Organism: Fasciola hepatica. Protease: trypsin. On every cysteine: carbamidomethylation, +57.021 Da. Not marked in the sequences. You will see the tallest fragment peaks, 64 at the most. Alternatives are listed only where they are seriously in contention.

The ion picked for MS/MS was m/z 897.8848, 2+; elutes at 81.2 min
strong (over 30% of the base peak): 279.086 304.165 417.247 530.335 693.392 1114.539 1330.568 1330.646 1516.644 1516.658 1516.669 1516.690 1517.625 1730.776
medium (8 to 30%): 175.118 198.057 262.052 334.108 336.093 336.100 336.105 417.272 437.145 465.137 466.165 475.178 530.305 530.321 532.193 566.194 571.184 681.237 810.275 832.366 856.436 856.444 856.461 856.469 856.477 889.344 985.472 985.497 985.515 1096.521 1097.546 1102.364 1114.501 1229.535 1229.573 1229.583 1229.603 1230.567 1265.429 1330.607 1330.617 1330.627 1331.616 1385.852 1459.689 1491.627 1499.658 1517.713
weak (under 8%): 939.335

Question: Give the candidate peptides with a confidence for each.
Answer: MM[Oxidation]GETDEEYYLIER, fairly confident / M[Oxidation]MGETDEEYYLIER, doubtful
Localization is not certain.

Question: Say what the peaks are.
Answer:
1516.690  y12
1114.539  y8
693.392  y5
417.247  y3
279.086  b2
530.335  y4
304.165  y2
985.497  y7
1265.429  b10
1499.658  y12-NH3
856.461  y6
810.275  b7
1096.521  y8-H2O
175.118  y1
566.194  b5
1229.573  y9
1330.617  y10
832.366  y13++
1102.364  b9
1491.627  b12
334.108  internal-M[Oxidation]GE
336.105  b3

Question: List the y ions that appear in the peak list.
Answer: y1, y2, y3, y4, y5, y6, y7, y8, y9, y10, y12 and y13.

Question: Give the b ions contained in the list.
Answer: b2, b3, b5, b7, b9, b10 and b12.